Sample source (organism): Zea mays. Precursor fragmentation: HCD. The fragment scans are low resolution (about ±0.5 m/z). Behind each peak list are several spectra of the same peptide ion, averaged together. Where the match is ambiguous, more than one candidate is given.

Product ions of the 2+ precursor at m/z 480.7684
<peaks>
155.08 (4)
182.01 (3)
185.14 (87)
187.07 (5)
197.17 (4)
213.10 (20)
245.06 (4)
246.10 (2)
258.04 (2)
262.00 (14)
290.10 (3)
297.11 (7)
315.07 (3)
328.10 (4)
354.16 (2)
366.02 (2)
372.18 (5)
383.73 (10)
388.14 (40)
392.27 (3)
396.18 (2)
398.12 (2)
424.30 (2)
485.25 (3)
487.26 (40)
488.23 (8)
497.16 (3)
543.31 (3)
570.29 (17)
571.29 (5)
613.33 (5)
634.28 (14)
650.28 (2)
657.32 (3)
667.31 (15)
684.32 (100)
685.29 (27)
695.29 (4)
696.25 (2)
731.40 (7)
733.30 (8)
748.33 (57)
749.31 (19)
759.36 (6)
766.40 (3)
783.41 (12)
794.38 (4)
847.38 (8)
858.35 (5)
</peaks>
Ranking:
* LVNM[Oxidation]VVNR, high, 99%
Mods: oxidation on M4 | Formula: C40H73N13O12S | Theoretical neutral mass: 959.5222 Da | Share of listed intensity explained: 48% | Backbone bonds with an ion: 5 of 7 | Protein match: Small ribosomal subunit protein uS7cz/uS7cy (rps7-A, P12339) | Location: 22-29
Annotated peaks:
y3 388.14
y4 487.26
y5 634.28
y6 748.33
y7 847.38
y7++ 424.30
b2 213.10
a2 185.14
y4 13C 488.23
y6 13C 749.31